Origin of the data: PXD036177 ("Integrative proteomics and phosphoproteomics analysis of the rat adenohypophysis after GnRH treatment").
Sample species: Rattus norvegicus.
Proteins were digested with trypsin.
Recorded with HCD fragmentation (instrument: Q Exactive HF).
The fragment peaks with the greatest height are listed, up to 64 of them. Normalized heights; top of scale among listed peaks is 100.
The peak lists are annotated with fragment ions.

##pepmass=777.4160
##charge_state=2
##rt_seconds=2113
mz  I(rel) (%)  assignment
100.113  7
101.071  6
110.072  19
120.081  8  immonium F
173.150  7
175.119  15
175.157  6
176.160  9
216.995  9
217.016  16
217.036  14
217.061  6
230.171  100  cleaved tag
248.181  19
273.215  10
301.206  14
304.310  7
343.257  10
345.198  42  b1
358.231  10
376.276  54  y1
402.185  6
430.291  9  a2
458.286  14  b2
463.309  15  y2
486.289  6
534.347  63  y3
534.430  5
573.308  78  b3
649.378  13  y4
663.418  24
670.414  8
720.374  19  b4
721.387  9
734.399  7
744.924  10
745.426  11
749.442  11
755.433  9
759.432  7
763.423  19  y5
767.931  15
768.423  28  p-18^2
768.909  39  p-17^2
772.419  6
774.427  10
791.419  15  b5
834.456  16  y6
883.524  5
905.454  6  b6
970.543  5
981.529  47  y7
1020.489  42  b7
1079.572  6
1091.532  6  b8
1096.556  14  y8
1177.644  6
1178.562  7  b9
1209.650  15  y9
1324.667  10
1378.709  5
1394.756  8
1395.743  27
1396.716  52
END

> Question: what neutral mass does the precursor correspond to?
Taking the proton mass 1.00728 off the m/z and then multiplying by 2 gives 1552.817 Da.

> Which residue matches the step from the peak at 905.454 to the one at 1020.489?
The observed gap, 115.035, agrees with the residue mass of aspartate (D), 115.027.

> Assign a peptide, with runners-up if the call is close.
(tmt)-DLDFANDASK(tmt)
Confidence in the match: 99%

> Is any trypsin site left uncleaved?
No, none.

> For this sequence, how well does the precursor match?
Since the calculated m/z is 777.4142, the error works out to +2.3 ppm.

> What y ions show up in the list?
y1, y2, y3, y4, y5, y6, y7, y8 and y9.

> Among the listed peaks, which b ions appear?
b1, b2, b3, b4, b5, b6, b7, b8 and b9.